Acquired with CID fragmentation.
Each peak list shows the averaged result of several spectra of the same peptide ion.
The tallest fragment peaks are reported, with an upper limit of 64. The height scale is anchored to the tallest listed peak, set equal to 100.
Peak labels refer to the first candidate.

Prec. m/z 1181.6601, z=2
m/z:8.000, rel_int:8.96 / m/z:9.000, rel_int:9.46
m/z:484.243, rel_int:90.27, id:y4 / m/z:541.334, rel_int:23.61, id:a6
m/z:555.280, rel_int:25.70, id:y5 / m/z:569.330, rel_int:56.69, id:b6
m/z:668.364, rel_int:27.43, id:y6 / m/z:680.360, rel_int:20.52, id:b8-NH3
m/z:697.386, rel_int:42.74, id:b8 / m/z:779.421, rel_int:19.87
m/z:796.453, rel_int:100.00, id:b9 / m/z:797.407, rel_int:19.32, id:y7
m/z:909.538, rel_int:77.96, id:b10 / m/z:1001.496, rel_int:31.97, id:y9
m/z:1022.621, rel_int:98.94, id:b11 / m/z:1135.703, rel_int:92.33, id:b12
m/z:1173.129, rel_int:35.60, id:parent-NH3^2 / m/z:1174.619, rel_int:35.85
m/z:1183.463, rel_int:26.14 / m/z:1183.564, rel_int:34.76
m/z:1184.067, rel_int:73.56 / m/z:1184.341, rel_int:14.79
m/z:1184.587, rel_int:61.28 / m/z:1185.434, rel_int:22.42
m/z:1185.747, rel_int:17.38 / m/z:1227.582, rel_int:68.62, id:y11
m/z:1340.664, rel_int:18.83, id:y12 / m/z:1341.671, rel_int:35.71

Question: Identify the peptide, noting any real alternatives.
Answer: KGGLNVGAVLILPEGFELAPPDR (0.99)

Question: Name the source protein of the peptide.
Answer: Cytochrome f (petA, P46617), residues 101 to 123.

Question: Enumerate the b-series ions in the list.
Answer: b6, b8, b9, b10, b11 and b12.